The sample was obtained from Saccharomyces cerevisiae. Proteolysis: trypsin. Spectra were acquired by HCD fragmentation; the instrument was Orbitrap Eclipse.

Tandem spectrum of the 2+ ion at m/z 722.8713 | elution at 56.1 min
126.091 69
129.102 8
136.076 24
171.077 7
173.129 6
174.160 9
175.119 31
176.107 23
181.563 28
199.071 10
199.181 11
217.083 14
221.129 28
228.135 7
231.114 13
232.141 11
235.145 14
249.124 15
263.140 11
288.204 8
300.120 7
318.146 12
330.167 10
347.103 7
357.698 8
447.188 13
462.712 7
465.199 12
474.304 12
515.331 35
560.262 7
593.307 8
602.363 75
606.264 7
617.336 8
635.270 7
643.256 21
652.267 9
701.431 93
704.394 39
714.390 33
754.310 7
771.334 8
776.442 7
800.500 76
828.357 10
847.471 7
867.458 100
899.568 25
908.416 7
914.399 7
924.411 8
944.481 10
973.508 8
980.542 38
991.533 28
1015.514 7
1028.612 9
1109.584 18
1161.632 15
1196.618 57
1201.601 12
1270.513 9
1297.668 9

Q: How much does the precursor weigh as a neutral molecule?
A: The expression (m/z − 1.00728) × 2 evaluates to 1443.728 Da.

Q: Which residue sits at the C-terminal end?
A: It is arginine (R).

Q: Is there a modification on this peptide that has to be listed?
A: Negative.

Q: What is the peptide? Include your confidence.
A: FTSEIYTESVLR, 99%

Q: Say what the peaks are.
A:
y7	867.458
y10	1196.618
y6	704.394
y8	980.542
y1	175.119
a2	221.129
immonium Y	136.076
y9	1109.584
b2	249.124
b4-H2O	447.188
b2-H2O	231.114
b4	465.199
b3-H2O	318.146
y4	474.304
int(SEI)	330.167
y11	1297.668
y2	288.204

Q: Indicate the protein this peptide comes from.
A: Carnitine O-acetyltransferase YAT2 (YAT2, P40017), residues 430 to 441.